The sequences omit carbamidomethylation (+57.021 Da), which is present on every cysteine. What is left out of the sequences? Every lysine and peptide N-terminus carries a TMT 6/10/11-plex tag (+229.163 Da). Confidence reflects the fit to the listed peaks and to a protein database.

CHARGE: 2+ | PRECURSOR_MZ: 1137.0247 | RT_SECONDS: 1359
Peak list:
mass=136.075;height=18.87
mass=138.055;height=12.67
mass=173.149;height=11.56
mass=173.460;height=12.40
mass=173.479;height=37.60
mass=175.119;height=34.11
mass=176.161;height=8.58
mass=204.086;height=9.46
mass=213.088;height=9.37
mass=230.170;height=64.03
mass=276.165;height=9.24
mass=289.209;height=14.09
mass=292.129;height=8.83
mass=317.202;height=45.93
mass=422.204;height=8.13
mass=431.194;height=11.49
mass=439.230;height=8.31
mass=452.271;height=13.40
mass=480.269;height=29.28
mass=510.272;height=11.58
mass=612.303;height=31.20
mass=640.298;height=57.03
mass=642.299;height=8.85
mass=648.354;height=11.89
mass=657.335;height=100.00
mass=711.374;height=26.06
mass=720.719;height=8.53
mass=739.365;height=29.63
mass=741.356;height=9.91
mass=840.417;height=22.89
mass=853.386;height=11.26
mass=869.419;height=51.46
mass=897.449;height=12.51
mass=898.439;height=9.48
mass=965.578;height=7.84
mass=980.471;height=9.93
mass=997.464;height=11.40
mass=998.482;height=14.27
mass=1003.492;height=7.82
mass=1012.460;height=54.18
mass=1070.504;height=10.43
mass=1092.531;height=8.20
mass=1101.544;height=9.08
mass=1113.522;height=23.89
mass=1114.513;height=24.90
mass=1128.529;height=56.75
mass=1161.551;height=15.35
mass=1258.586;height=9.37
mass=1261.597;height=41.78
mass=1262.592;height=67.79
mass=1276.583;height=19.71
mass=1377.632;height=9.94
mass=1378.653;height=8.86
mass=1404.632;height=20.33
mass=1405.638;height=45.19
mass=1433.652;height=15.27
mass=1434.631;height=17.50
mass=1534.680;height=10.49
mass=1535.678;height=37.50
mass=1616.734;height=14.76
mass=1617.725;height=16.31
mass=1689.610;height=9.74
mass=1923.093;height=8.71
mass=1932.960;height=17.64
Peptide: SYCVTGDTYQPDFAYTR
Confidence: 0.99
Modifications: only the fixed ones
Calculated mass: 2272.0309 Da
Mass error: +1.7 ppm
Explained intensity: 65%
Bonds covered: 15 of 16
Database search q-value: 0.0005
Source protein: Peptidase C1A papain C-terminal domain-containing protein (CHLRE_17g697300v5, A0A2K3CNP0)
Position in protein: 1001-1017
Stretches of unproven order: P11-D12
Peak identities:
m/z 136.075: immonium Y
m/z 175.119: y1
m/z 213.088: PD internal
m/z 230.170: whole tag
m/z 276.165: y2
m/z 289.209: a1
m/z 292.129: YQ internal
m/z 317.202: b1
m/z 422.204: y3-NH3
m/z 431.194: PDFA internal
m/z 439.230: y3
m/z 452.271: a2
m/z 480.269: b2
m/z 510.272: y4
m/z 612.303: a3
m/z 640.298: b3
m/z 657.335: y5
m/z 711.374: a4
m/z 739.365: b4
m/z 840.417: b5
m/z 869.419: y7
m/z 897.449: b6
m/z 997.464: y8
m/z 1012.460: b7
m/z 1113.522: b8
m/z 1128.529: precursor-NH3++
m/z 1258.586: b9-H2O
m/z 1261.597: y10
m/z 1276.583: b9
m/z 1404.632: b10
m/z 1433.652: y12
m/z 1534.680: y13
m/z 1616.734: b12
m/z 1617.725: b12 iso1

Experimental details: The sample was prepared from Chlamydomonas reinhardtii. The study examines extracellular vesicles released by the green microalga Chlamydomonas reinhardtii at different growth stages and under nitrogen depletion. EV proteomes were compared across logarithmic growth, nitrogen depletion and plateau (stationary) stage cultures, each in triplicate. Sample conditions: material: extracellular vesicles from culture medium. Digestion protease: trypsin. Instrument and fragmentation method: Orbitrap Fusion, HCD.